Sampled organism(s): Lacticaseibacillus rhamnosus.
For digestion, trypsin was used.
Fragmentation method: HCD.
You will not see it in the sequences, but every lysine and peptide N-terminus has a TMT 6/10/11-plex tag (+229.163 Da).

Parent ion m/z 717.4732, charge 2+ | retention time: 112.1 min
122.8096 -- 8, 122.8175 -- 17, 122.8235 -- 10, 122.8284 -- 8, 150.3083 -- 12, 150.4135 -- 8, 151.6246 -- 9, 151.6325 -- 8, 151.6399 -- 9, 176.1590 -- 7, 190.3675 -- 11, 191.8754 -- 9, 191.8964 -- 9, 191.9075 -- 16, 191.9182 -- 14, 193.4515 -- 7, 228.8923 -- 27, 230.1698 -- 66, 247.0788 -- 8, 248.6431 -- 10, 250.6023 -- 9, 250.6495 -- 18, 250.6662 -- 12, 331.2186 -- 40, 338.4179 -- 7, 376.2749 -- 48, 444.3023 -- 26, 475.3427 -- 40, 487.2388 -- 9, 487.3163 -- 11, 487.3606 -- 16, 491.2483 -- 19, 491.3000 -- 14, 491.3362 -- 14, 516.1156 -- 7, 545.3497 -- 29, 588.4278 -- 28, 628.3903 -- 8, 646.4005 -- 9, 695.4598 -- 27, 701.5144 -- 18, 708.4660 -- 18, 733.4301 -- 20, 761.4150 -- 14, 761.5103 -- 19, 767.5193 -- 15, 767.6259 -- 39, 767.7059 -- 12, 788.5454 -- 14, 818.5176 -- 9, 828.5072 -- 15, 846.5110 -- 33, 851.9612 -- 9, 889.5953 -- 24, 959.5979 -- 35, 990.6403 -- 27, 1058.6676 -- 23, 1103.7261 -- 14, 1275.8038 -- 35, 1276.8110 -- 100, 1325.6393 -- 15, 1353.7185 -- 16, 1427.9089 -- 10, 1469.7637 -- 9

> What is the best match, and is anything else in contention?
{"TLTTSLIVK": "99%"}

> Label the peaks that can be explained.
intact tag = 230.1698 | y1 = 376.2749 | b1 = 331.2186 | y2 = 475.3427 | b7 = 959.5979 | b6 = 846.5110 | b3 = 545.3497 | y3 = 588.4278 | y7 = 990.6403 | b2 = 444.3023 | y6 = 889.5953 | b8 = 1058.6676 | b5 = 733.4301 | y4 = 701.5144 | parent-H2O++ = 708.4660 | b6-H2O = 828.5072 | y5 = 788.5454 | y8 = 1103.7261 | b4 = 646.4005 | a6 = 818.5176 | b4-H2O = 628.3903